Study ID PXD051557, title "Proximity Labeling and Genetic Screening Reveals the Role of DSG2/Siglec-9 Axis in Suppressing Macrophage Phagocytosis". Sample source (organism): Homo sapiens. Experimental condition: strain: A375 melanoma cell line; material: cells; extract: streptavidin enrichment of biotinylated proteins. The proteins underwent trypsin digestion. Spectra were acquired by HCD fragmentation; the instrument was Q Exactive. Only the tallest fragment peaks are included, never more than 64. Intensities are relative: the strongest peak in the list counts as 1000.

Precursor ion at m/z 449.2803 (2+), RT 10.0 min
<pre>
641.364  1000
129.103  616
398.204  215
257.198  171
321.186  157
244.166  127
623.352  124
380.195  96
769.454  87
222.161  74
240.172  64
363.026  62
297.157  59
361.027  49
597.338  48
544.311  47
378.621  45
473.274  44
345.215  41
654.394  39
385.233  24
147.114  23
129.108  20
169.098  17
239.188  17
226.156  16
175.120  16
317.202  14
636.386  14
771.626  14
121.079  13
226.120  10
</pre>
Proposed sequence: KKPAGATPK
Conf.: very strong
PTMs: none; Formula: C40H72N12O11; Monoisotopic mass: 896.5444 Da; Share of listed intensity explained: 87%; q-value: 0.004; Neutral mass: 896.546 Da; Residues the ladder does not order: G5-A6
Identified fragments:
147.114: y1
244.166: y2
345.215: y3
473.274: y5
544.311: y6
641.364: y7
321.186: y7++
769.454: y8
385.233: y8++
257.198: b2
654.394: b7
129.103: y1-H2O
226.156: y2-H2O
623.352: y7-H2O
239.188: b2-H2O
240.172: b2-NH3
636.386: b7-H2O
169.098: internal-PA
226.120: internal-PAG
297.157: internal-PAGA
398.204: internal-PAGAT